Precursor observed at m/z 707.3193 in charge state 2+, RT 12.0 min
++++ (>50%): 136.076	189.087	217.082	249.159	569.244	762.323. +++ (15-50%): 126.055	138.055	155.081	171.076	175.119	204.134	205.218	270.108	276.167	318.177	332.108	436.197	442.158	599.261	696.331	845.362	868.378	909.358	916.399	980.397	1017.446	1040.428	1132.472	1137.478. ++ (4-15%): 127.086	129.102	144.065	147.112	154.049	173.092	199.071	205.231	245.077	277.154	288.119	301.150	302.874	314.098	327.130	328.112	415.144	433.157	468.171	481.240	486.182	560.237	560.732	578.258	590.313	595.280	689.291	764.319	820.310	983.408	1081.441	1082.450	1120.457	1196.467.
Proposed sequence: IYPGDGDTNYNGK (prob. 99%)
Mods: none
Monoisotopic mass: 1412.6208 Da
Explained intensity: 39%
Bond coverage: 10 of 12
Neutral mass: 1412.624 Da
Peak identities:
- y11++, 569.24
- imm. Y, 136.08
- a2+, 249.16
- y10+, 1040.43
- y11+, 1137.48
- internal PGD, 270.11
- y6+, 696.33
- y2+, 204.13
- internal PGDGD, 442.16
- y8+, 868.38
- y3+, 318.18
- y9+, 983.41
- y11-H2O++, 560.24
- y1-H2O+, 129.10
- y11-NH3++, 560.73
- y11-NH3+, 1120.46
- y5-NH3+, 578.26
- b2+, 277.15
- y4+, 481.24
- y5+, 595.28
- internal PGDG, 327.13
- y3-NH3+, 301.15
- y1+, 147.11

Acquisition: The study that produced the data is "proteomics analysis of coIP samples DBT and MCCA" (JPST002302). Sample organism: Mus musculus. The sample: treatment: IgG control pull-down. Enzyme: trypsin. The fragmentation method was HCD, and the measurements were made on Q Exactive.